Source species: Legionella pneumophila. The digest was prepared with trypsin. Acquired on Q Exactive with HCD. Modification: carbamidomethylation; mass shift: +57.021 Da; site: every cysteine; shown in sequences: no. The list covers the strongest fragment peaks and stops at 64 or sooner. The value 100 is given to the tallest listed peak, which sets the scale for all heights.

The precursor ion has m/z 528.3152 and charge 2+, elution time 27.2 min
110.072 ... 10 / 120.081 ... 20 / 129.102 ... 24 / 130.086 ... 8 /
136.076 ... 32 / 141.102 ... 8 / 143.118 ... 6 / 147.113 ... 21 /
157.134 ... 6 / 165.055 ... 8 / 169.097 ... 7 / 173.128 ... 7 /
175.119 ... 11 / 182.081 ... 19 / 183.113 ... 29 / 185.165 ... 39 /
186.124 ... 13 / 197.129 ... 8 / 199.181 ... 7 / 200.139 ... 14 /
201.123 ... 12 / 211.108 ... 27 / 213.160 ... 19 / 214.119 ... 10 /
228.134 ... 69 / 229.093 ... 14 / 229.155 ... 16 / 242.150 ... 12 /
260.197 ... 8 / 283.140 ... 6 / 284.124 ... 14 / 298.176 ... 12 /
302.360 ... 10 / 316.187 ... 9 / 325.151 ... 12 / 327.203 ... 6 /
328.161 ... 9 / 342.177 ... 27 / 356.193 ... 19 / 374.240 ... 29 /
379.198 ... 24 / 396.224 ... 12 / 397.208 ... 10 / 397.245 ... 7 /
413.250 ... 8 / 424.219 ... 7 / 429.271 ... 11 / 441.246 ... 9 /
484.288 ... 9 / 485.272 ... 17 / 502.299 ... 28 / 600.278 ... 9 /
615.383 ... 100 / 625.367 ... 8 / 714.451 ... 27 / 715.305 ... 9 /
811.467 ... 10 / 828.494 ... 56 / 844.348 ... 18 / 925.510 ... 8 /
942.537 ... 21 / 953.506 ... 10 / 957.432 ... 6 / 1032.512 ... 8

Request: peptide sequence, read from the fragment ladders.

The precursor at m/z 528.3152 with charge 2+ has a neutral mass of 1054.616 Da.

y series (read from the C-terminus; start 19.018, water plus a proton):
y1 147.113: +128.095 = K
y2 260.197: +113.084 = L/I
y3 374.240: +114.043 = N
y4 502.299: +128.059 = Q
y5 615.383: +113.084 = L/I
y6 714.451: +99.068 = V
y7 828.494: +114.043 = N
y8 942.537: +114.043 = N
Taking the last y ion from MH+ leaves 113.09 = L/I

The b series is read from the N-terminus and starts from a proton (1.007):
b2 228.134: +227.127 = possibly A + R, or L/I + N, or Q + V (order not shown)
b3 342.177: +114.043 = N
b4 441.246: +99.069 = V

LNNVLQNLK, calculated mass 1054.613 Da, is the peptide that was matched. Telling L from I takes more than these masses.

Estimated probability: 0.99
Peak annotations: {"129.102": "y1-18", "130.086": "y1-17", "147.113": "y1", "185.165": "internal VL-28", "186.124": "internal NV-28", "200.139": "a2", "211.108": "b2-17", "213.160": "internal VL", "214.119": "internal NV", "228.134": "b2", "229.093": "internal NN", "242.150": "internal LQ", "260.197": "y2", "325.151": "b3-17", "327.203": "internal NVL", "328.161": "internal NNV", "342.177": "b3", "356.193": "internal LQN", "374.240": "y3", "413.250": "a4", "424.219": "b4-17", "441.246": "b4", "484.288": "y4-18", "485.272": "y4-17", "502.299": "y4", "615.383": "y5", "714.451": "y6", "811.467": "y7-17", "828.494": "y7", "925.510": "y8-17", "942.537": "y8"}